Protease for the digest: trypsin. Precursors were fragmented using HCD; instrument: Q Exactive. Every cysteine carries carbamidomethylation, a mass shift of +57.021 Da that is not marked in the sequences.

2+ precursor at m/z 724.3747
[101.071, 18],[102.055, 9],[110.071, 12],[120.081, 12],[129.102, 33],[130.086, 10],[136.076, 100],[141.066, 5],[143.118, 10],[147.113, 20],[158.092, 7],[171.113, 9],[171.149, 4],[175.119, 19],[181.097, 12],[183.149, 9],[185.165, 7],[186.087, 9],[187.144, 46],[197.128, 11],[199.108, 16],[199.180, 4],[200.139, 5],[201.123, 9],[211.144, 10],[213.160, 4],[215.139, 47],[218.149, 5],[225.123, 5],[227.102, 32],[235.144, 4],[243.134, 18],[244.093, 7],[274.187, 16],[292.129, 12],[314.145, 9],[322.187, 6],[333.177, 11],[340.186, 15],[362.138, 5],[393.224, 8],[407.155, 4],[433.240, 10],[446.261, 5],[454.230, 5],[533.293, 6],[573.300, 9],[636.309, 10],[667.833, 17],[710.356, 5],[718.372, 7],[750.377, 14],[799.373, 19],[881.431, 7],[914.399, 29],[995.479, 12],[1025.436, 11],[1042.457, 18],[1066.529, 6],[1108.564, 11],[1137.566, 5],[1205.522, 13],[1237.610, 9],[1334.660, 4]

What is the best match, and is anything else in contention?
IPELNYNASIGEK (firm, 99%)

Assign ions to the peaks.
imm(Y) (136.08); y1-H2O (129.10); y1 (147.11); y12++ (667.83); b3 (340.19); y9 (995.48); y10 (1108.56); y3 (333.18); b2 (211.14); y1-NH3 (130.09); imm(E) (102.06); a2 (183.15); y11 (1237.61); y7 (718.37); y8 (881.43); y5 (533.29); internal PELN (454.23); y4 (446.26); y12 (1334.66)

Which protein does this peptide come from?
Alcohol acetyltransferase (Cthe_1185, A3DEN8, Acetivibrio thermocellus), residues 150 to 162.

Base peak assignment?
m/z 136.076: imm(Y), the immonium ion of tyrosine.

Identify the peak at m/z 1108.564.
m/z: 1108.564 | Ion: y10 | Description: the last 10 residues (LNYNASIGEK), charge 1+